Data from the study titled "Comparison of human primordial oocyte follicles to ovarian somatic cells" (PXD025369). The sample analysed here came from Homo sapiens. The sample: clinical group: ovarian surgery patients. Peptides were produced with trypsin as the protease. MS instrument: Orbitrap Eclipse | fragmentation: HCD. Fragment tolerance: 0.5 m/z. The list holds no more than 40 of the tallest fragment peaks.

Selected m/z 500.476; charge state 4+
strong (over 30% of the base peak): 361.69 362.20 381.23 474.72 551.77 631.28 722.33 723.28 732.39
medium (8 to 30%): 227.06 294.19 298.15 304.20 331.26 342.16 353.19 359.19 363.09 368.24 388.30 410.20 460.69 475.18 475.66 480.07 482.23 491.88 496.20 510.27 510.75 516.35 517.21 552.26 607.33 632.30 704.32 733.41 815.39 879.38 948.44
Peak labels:
m/z 331.26: y3 +PSK
m/z 388.30: y4 +G
m/z 516.35: y5 +Q
m/z 631.28: y6 +D
m/z 732.39: y7 +T
m/z 879.38: y8 +M[Oxidation]
m/z 294.19: b2 +RH
m/z 381.23: b3 +S
m/z 607.33: b5 +PE
m/z 304.20: b5 2+
m/z 722.33: b6 +D
m/z 361.69: b6 2+
m/z 410.20: b7 2+ +P
m/z 948.44: b8 +E
m/z 474.72: b8 2+
m/z 510.27: b9 2+ +A
m/z 704.32: b6-H2O
m/z 551.77: b10-H2O 2+
m/z 353.19: a3
m/z 496.20: precursor-H2O 4+
m/z 632.30: y6 13C
m/z 723.28: b6 13C
m/z 733.41: y7 13C
Sequences that fit:
#1 RHSPEDPEATM[Oxidation]TDQGPSK [very strong]
Elemental formula: C80H127N25O33S
Calculated mass: 1997.8749 Da
Bond coverage: 13 of 17
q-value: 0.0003
Taxon: Homo sapiens
Precursor neutral mass: 1997.875 Da
Order not fixed by the main ion series: R1-H2, P4-E5, P16-K18